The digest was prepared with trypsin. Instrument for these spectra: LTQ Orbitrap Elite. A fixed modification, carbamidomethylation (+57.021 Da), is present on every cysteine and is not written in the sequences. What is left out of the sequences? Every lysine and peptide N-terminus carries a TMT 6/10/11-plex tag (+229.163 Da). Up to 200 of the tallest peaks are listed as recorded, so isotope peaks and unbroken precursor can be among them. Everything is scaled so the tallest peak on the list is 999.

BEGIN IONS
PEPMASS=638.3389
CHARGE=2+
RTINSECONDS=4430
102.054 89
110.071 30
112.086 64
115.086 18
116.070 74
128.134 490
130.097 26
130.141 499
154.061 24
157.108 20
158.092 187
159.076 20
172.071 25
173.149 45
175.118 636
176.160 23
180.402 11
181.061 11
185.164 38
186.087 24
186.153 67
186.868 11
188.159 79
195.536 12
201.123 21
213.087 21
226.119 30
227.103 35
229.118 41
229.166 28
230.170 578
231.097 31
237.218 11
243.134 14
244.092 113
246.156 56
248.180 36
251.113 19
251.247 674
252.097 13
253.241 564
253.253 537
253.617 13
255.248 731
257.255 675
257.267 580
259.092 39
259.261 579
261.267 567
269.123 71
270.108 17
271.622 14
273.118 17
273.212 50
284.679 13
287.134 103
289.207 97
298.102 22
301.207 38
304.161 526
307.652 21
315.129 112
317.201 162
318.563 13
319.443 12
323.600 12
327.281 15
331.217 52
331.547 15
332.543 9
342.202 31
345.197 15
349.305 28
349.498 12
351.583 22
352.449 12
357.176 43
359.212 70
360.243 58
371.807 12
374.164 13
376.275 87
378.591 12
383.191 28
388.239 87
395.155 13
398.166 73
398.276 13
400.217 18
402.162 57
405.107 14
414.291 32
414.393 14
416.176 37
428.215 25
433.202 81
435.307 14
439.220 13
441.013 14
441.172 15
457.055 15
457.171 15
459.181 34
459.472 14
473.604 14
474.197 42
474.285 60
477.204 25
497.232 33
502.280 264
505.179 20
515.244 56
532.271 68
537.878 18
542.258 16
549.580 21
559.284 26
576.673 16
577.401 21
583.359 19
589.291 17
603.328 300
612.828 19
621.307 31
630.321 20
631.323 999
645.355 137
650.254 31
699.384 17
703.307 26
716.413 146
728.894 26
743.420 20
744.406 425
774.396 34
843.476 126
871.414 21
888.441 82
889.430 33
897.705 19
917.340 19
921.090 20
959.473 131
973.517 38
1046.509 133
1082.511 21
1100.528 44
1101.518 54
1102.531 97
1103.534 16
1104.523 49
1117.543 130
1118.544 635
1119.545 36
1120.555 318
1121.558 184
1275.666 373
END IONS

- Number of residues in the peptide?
  9 residues long.

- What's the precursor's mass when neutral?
  The neutral mass is 1274.663 Da, from (m/z − 1.00728) × 2.

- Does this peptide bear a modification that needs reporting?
  No, none.

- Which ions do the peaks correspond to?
  631.323 (b4) | 175.118 (y1) | 230.170 (intact tag) | 304.161 (y2) | 130.141 (tag reporter) | 128.134 (tag reporter) | 744.406 (b5) | 1275.666 (p) | 603.328 (a4) | 502.280 (b3) | 158.092 (y1-NH3) | 317.201 (b1) | 716.413 (a5) | 645.355 (y5) | 959.473 (y8) | 843.476 (b6) | 315.129 (ANE internal) | 287.134 (y2-NH3) | 289.207 (a1) | 102.054 (imm. E) | 388.239 (b2) | 888.441 (y7) | 433.202 (y3) | 532.271 (y4) | 112.086 (imm. R-NH3) | 474.285 (a3) | 360.243 (a2) | 515.244 (y4-NH3) | 357.176 (NEI internal) | 416.176 (y3-NH3) | 774.396 (y6) | 342.202 (EIV internal) | 428.215 (ANEI internal) | 871.414 (y7-NH3) | 157.108 (y1-H2O)

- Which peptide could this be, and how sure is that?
  SANEIVEER
P(correct): 99%
Also possible: none

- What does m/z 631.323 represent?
  Identity of m/z 631.323: b4 - the first 4 residues (SANE), charge 1+.

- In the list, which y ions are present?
  y1, y2, y3, y4, y5, y6, y7 and y8.

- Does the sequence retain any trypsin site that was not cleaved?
  None present.